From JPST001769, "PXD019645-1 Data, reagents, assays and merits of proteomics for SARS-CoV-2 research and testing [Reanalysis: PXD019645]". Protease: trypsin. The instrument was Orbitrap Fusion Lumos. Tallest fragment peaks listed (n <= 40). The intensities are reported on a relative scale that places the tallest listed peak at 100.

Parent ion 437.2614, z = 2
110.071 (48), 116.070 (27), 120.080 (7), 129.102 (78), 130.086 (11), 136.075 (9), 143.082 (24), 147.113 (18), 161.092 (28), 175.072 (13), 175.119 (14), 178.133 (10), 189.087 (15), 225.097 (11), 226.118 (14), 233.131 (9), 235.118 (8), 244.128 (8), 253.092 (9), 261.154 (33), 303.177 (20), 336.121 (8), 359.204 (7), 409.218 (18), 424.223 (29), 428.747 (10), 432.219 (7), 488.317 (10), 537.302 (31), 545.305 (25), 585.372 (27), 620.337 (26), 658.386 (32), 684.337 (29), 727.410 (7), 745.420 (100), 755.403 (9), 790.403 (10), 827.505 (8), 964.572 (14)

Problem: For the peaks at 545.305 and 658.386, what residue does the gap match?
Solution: Spacing 113.081 -> leucine or isoleucine (L/I), residue mass 113.084.

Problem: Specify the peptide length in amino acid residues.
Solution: Length: 7 residues.

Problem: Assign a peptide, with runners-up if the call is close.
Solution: KSILEQR
How sure: almost certain

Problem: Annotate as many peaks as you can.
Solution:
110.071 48 ?
116.070 27 ?
120.080 7 ?
129.102 78 ?
130.086 11 ?
136.075 9 ?
143.082 24 ?
147.113 18 ?
161.092 28 ?
175.072 13 ?
175.119 14 y1
178.133 10 ?
189.087 15 ?
225.097 11 ?
226.118 14 ?
233.131 9 ?
235.118 8 ?
244.128 8 ?
253.092 9 ?
261.154 33 ?
303.177 20 y2
336.121 8 ?
359.204 7 ?
409.218 18 ?
424.223 29 ?
428.747 10 precursor-NH3(2+)
432.219 7 y3
488.317 10 ?
537.302 31 ?
545.305 25 y4
585.372 27 ?
620.337 26 ?
658.386 32 y5
684.337 29 ?
727.410 7 y6-H2O
745.420 100 y6
755.403 9 ?
790.403 10 ?
827.505 8 ?
964.572 14 ?

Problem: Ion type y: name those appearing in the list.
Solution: y1, y2, y3, y4, y5 and y6.

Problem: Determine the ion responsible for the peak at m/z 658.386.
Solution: The peak at m/z 658.386 comes from y5, that is, the last 5 residues (ILEQR), charge 1+.

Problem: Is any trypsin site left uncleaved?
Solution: 1 missed: after K1.